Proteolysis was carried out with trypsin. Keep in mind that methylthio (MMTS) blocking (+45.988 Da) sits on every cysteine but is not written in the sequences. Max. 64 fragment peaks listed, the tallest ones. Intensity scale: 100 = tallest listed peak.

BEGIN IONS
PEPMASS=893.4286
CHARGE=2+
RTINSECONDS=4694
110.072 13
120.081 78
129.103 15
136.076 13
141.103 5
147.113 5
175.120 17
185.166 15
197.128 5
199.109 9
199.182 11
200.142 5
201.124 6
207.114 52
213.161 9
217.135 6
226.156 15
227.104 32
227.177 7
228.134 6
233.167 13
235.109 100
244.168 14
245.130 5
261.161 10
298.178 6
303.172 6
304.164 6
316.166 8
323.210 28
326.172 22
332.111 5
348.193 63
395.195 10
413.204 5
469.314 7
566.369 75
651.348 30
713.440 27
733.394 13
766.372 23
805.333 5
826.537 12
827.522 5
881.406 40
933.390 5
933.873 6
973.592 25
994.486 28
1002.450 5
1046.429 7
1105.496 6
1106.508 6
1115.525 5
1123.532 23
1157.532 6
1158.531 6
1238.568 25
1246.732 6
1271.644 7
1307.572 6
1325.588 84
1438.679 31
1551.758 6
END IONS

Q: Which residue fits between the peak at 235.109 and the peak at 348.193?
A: Gap 113.084: leucine or isoleucine (L/I), residue mass 113.084.

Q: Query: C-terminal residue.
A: R, that is, arginine.

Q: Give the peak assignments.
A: 175.120 (y1 +R), 304.164 (y2 +E), 651.348 (y5 +SFI), 766.372 (y6 +D), 881.406 (y7 +D), 994.486 (y8 +I), 1123.532 (y9 +E), 1238.568 (y10 +D), 1325.588 (y11 +S), 1438.679 (y12 +L), 1551.758 (y13 +L), 235.109 (b2 +SF), 348.193 (b3 +L), 1106.508 (y9-NH3), 1307.572 (y11-H2O), 207.114 (a2), 199.182 (int LL-CO), 201.124 (int LS), 227.177 (int LL), 233.167 (int FL-CO), 261.161 (int FL), 332.111 (int SDE), 120.081 (imm(F))

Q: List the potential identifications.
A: SFLLSDEIDDSFIER
Chance of being right: 99%
Could also be: nothing close

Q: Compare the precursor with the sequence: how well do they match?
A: Error -2.4 ppm vs. calculated m/z 893.4307.

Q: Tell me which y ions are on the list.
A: y1, y2, y5, y6, y7, y8, y9, y10, y11, y12 and y13.

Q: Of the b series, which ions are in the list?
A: b2 and b3.

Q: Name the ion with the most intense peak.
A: m/z 235.109 corresponds to b2, i.e. the first 2 residues (SF), charge 1+.